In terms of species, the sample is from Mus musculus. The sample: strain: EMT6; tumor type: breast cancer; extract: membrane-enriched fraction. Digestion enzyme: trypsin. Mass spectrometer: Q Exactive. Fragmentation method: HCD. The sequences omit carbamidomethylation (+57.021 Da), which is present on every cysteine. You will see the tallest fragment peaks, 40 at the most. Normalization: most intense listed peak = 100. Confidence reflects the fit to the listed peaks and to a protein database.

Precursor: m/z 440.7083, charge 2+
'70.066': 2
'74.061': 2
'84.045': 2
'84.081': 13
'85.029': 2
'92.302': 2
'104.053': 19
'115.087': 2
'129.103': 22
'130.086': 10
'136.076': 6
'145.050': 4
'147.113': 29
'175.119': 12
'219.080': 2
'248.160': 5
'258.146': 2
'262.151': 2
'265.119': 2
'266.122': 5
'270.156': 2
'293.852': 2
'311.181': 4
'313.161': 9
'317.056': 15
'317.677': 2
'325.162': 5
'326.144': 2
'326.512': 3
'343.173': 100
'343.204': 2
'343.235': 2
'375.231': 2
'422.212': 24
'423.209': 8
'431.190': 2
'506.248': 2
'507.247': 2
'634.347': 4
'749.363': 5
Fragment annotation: y1+ (147.11), y1-H2O+ (129.10), immonium M (104.05), immonium K-NH3 (84.08), y1-NH3+ (130.09), y2+ (248.16), y6+ (749.36), y5+ (634.35), y4+ (506.25), immonium T (74.06), a2+ (219.08), y5++ (317.68), immonium E-H2O (84.05)
Call: MDKEETK - confident, 99%
Mods: none; Formula: C35H61N9O15S; Share of listed intensity explained: 34%; Bond coverage: 5 of 6; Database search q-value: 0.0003; From protein: Calumenin (Calu, O35887); Species: Mus musculus; Order not fixed by the main ion series: none